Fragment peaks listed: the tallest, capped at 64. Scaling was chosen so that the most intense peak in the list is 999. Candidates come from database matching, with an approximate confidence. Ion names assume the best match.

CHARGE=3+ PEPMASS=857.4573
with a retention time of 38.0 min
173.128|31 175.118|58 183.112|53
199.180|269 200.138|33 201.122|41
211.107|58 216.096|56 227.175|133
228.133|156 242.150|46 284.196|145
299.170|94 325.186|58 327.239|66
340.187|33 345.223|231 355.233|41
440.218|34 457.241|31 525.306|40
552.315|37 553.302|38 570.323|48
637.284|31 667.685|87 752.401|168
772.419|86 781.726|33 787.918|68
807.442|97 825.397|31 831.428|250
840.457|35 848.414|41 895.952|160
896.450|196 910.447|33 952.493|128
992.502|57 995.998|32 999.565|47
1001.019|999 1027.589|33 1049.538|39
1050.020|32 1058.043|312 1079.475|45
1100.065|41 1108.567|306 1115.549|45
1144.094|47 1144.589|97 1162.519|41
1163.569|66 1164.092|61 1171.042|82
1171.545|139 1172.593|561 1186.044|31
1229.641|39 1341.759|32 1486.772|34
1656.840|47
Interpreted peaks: {"175.118": "y_1+ +R", "345.223": "y_3+ +IG", "752.401": "y_14++", "787.918": "y_15++ +A", "831.428": "y_16++ +S", "895.952": "y_17++ +E", "952.493": "y_18++ +L", "1001.019": "y_19++ +P", "1058.043": "y_20++ +N", "1108.567": "y_21++ +T", "1144.094": "y_22++ +A", "1172.593": "y_23++ +G", "227.175": "b_2+ +II", "284.196": "b_3+ +G", "355.233": "b_4+ +A", "570.323": "b_6+ +TN", "1486.772": "y_14-NH3+", "992.502": "y_19-NH3++", "1049.538": "y_20-NH3++", "1164.092": "y_23-NH3++", "552.315": "b_6-H2O+", "199.180": "a_2+", "327.239": "a_4+", "216.096": "internal TN", "242.150": "internal IGA", "325.186": "internal NPL", "340.187": "internal PLE", "896.450": "y_17++ 13C", "1144.589": "y_22++ 13C"}
Suggested sequence: IIGATNPLESAPGTIRGDYAIDIGR
How sure: 99%
Mods: none; Precursor error: +0.0 ppm; Share of listed intensity explained: 72%; Cleavages seen: 12 of 24; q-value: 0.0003

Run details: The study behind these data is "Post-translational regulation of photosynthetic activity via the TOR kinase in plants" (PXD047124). Biological source: Nicotiana benthamiana. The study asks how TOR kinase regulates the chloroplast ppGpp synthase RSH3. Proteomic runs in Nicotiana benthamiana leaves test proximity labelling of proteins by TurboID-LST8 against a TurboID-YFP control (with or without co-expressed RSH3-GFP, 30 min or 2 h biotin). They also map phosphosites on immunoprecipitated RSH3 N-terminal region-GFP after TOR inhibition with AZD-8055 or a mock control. Recorded for this sample: material: leaf. The digestion used trypsin. Precursors were fragmented using HCD; instrument: Q Exactive.